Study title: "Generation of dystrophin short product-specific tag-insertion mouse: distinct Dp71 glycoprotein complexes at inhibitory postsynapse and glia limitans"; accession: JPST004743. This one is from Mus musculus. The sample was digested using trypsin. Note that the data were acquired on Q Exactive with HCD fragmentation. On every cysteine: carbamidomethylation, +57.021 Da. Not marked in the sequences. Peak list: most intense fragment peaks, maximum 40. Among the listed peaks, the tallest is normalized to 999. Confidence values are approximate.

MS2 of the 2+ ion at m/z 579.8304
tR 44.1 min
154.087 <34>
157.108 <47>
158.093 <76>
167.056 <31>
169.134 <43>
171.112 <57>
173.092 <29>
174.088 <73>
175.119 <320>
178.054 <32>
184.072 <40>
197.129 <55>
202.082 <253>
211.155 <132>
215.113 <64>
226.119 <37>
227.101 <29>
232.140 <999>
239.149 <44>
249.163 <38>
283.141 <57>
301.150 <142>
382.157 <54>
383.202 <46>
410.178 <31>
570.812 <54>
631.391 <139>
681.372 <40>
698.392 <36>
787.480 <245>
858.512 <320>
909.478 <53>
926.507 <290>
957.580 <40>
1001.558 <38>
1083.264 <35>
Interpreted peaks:
y(1) +R: 175.12
y(5): 631.39
y(7) +GV: 787.48
y(8) +A: 858.51
y(9) +V: 957.58
b(2) +NS: 202.08
b(3) +V: 301.15
y(1)-H2O: 157.11
y(1)-NH3: 158.09
b(2)-H2O: 184.07
b(3)-H2O: 283.14
a(2): 174.09
internal-VA: 171.11
Best hit: NSVAGVLTNKR
Confidence: 90%
Modifications: none | Elemental formula: C48H87N17O16 | Theoretical neutral mass: 1157.6517 Da | Precursor error: -4.7 ppm | Protein's organism: Mus musculus | Measured neutral mass: 1157.646 Da | Residues whose order the peaks leave open: N1-S2, G5-V6, L7-K10